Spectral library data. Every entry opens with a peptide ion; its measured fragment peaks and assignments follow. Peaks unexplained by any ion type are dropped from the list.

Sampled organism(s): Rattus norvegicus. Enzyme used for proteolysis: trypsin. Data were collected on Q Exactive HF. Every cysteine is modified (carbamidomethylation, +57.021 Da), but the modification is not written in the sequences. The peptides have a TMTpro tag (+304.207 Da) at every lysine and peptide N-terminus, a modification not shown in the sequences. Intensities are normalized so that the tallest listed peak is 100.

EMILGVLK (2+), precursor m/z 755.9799
305.214 9 <cleaved tag>
406.262 3 <a1>
434.257 16 <b1>
451.320 24 <y1>
537.302 4 <a2>
564.404 22 <y2>
565.298 26 <b2>
650.387 8 <a3>
663.473 6 <y3>
678.382 33 <b3>
720.494 28 <y4>
833.578 21 <y5>
848.487 27 <b5>
919.562 7 <a6>
946.662 7 <y6>
947.556 28 <b6>
1060.640 15 <b7>
1077.704 8 <y7>
1510.953 100 <precursor>
Confidence in the match: very high

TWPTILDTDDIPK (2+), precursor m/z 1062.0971
305.215 10 <cleaved tag>
312.192 2 <internal PTI>
378.268 3 <a1>
406.262 33 <b1>
451.320 11 <y1>
540.303 3 <internal PTILD>
548.373 100 <y2>
564.347 12 <a2>
574.331 7 <b2-H2O>
592.342 35 <b2>
661.457 19 <y3>
762.446 2 <a4>
772.432 3 <b4-H2O>
776.485 9 <y4>
790.442 14 <b4>
875.532 6 <a5>
885.516 5 <b5-H2O>
891.513 4 <y5>
903.526 17 <b5>
992.559 10 <y6>
1016.611 10 <b6>
1107.586 9 <y7>
1131.638 13 <b7>
1220.670 9 <y8>
1232.682 2 <b8>
1333.756 2 <y9>
1347.714 6 <b9>
1434.802 2 <y10>
1444.730 3 <b10-H2O>
1462.740 33 <b10>
1531.855 15 <y11>
1547.829 2 <a11>
1557.807 3 <b11-H2O>
1575.823 16 <b11>
1717.937 3 <y12>
2123.196 38 <precursor>
Confidence in the match: very high

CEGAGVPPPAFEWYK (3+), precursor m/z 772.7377
120.081 7 <immonium F>
136.076 3 <immonium Y>
141.102 2 <internal PA-CO>
159.092 8 <immonium W>
167.118 4 <internal PP-CO>
169.097 5 <internal PA>
195.113 5 <internal PP>
266.150 5 <internal PPA>
277.118 2 <internal FE>
305.214 5 <cleaved tag>
316.165 3 <internal PAF>
363.203 10 <internal PPPA>
413.218 6 <internal PPAF>
445.208 5 <internal PAFE>
451.320 29 <y1>
465.245 6 <b1>
510.271 6 <internal PPPAF>
542.261 9 <internal PPAFE>
566.291 2 <a2>
594.288 6 <b2>
614.383 38 <y2>
631.289 3 <internal PAFEW>
639.314 16 <internal PPPAFE>
651.309 12 <b3>
694.352 4 <a4>
722.346 19 <b4>
728.341 3 <internal PPAFEW>
751.372 3 <a5>
779.367 100 <b5>
783.436 3 <y3-NH3>
800.462 28 <y3>
850.441 40 <a6>
860.425 2 <b6-H2O>
878.436 92 <b6>
911.494 3 <y4-H2O>
929.504 11 <y4>
975.489 2 <b7>
1076.574 9 <y5>
1147.610 5 <y6>
1244.664 29 <y7>
1323.703 2 <y8-H2O>
1341.717 73 <y8>
1438.769 45 <y9>
Confidence in the match: very high